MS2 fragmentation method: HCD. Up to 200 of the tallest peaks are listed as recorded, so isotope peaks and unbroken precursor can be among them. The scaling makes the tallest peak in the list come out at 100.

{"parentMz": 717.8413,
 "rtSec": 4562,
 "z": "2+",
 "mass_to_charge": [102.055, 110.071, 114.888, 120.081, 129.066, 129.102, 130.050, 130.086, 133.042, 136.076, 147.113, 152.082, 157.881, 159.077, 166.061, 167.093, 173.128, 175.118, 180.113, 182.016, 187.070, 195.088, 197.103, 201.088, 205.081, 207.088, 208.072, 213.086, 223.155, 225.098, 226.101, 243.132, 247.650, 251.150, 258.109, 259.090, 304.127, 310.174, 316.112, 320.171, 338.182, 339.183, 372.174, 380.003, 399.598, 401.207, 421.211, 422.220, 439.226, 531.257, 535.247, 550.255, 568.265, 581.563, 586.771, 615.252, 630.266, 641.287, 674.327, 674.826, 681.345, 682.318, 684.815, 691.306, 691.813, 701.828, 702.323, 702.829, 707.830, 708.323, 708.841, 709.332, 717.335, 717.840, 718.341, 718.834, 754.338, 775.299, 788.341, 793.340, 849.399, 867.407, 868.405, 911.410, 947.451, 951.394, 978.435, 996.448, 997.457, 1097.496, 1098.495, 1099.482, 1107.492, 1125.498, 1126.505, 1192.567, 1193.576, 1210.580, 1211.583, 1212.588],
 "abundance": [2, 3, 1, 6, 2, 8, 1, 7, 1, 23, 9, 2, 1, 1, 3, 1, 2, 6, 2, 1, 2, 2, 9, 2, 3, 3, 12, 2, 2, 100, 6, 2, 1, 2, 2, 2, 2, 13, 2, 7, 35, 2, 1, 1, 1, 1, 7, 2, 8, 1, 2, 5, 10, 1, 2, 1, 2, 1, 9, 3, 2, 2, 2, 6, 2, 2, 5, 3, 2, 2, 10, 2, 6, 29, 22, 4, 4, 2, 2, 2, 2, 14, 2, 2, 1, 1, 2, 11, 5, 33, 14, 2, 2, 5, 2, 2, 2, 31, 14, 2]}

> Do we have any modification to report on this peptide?
None.

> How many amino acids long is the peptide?
It has 12 residues.

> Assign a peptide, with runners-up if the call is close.
1. SHLTEGELEEYK (firm, 99%)

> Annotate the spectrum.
[(102.055, "immonium E"), (110.071, "immonium H"), (129.102, "y1-H2O+"), (130.086, "y1-NH3+"), (136.076, "immonium Y"), (147.113, "y1+"), (159.077, "int(EG-CO)"), (187.070, "int(EG)"), (197.103, "a2+"), (207.088, "b2-H2O+"), (223.155, "int(HL-CO)"), (225.098, "b2+"), (226.101, "b2+ 13C"), (243.132, "int(EL)"), (251.150, "int(HL)"), (259.090, "int(EE)"), (310.174, "y2+"), (316.112, "int(EGE)"), (320.171, "b3-H2O+"), (338.182, "b3+"), (339.183, "b3+ 13C"), (372.174, "int(ELE)"), (421.211, "y3-H2O+"), (439.226, "b4+"), (550.255, "b5-H2O+"), (568.265, "b5+"), (674.327, "y11++"), (674.826, "y11++ 13C"), (681.345, "y5+"), (708.841, "precursor-H2O++"), (717.840, "precursor++"), (718.341, "precursor++ 13C"), (754.338, "b7+"), (849.399, "b8-H2O+"), (867.407, "b8+"), (868.405, "b8+ 13C"), (978.435, "b9-H2O+"), (996.448, "b9+"), (997.457, "b9+ 13C"), (1097.496, "y9+"), (1098.495, "y9+ 13C"), (1107.492, "b10-H2O+"), (1125.498, "b10+"), (1126.505, "b10+ 13C"), (1192.567, "y10-H2O+"), (1193.576, "y10-H2O+ 13C"), (1210.580, "y10+"), (1211.583, "y10+ 13C"), (1212.588, "y10+ 13C2")]